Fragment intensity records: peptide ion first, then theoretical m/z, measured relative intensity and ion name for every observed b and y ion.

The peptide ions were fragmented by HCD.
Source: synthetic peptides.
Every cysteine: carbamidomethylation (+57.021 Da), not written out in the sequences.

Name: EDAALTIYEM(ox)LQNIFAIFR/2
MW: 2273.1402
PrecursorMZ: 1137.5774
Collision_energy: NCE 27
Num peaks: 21
175.119 67 y1
316.114 61 b3
322.187 586 y2
387.151 191 b4
435.271 222 y3
500.235 197 b5
506.309 350 y4
601.283 191 b6
653.377 444 y5
714.367 116 b7
766.461 131 y6
880.504 276 y7
1008.562 336 y8
1121.647 232 y9
1268.682 179 y10
1394.651 44 b12
1397.725 417 y11
1560.788 999 y12
1621.778 60 b14
1673.872 317 y13
1774.920 356 y14

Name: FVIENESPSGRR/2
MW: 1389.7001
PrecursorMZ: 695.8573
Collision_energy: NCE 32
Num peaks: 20
175.119 631 y1
247.144 999 b2
330.183 186 y6^2+
360.228 136 b3
394.704 85 y7^2+
451.726 603 y8^2+
475.274 41 y4
489.271 102 b4
516.247 174 y9^2+
572.326 207 y5
572.789 715 y10^2+
603.314 48 b5
622.323 250 y11^2+
659.358 395 y6
732.356 101 b6
788.401 102 y7
902.444 180 y8
1031.486 165 y9
1144.571 152 y10
1216.596 184 b11

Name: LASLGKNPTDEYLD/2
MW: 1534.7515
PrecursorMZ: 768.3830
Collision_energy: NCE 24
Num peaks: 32
134.045 14 y1
185.128 289 b2
247.129 789 y2
272.160 238 b3
385.245 98 b4
410.192 205 y3
441.756 14 b9^2+
442.266 51 b5
499.269 79 b10^2+
539.235 68 y4
563.791 883 b11^2+
570.361 124 b6
632.806 52 y11^2+
645.322 999 b12^2+
654.262 30 y5
676.322 139 y12^2+
684.404 289 b7
701.864 391 b13^2+
711.841 23 y13^2+
755.309 13 y6
781.457 17 b8
852.362 195 y7
882.504 82 b9
966.405 51 y8
997.531 109 b10
1094.500 42 y9
1126.574 508 b11
1151.521 249 y10
1264.606 50 y11
1289.637 556 b12
1351.638 110 y12
1422.675 12 y13

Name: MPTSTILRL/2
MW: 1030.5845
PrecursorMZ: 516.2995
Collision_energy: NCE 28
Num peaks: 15
132.102 24 y1
229.101 81 b2
288.203 26 y2
330.148 97 b3
401.287 66 y3
402.253 15 y7^2+
417.180 18 b4
450.779 999 y8^2+
514.371 75 y4
518.228 13 b5
615.419 137 y5
631.312 17 b6
702.451 339 y6
803.499 549 y7
900.551 442 y8